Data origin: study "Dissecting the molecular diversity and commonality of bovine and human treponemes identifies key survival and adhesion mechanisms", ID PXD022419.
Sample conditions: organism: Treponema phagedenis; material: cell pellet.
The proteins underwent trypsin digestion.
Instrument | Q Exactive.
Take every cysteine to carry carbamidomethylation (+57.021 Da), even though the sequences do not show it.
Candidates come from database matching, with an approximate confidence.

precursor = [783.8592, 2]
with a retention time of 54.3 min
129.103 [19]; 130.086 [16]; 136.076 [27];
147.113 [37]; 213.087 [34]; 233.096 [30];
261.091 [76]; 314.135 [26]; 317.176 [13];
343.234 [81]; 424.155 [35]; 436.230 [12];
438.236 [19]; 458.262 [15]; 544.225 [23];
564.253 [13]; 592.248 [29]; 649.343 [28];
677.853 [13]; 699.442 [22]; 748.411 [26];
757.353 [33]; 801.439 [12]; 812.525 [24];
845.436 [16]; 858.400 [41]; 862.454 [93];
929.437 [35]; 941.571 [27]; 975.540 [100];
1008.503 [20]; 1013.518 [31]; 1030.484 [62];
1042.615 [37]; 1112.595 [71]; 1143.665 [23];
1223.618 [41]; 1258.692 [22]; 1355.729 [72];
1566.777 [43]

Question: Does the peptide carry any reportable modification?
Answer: Negative.

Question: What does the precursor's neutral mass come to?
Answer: A neutral mass of 1565.704 Da follows from (m/z − 1.00728) × 2.

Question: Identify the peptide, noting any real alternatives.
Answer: MEYLTATGFDYQK (firm, 99%)

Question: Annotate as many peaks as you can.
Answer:
129.103  y1-H2O
130.086  y1-NH3
136.076  immonium Y
147.113  y1
233.096  a2
261.091  b2
424.155  b3
438.236  y3
757.353  y6
858.400  y7
929.437  y8
1030.484  y9

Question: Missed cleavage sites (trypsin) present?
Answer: Missed cleavages: none.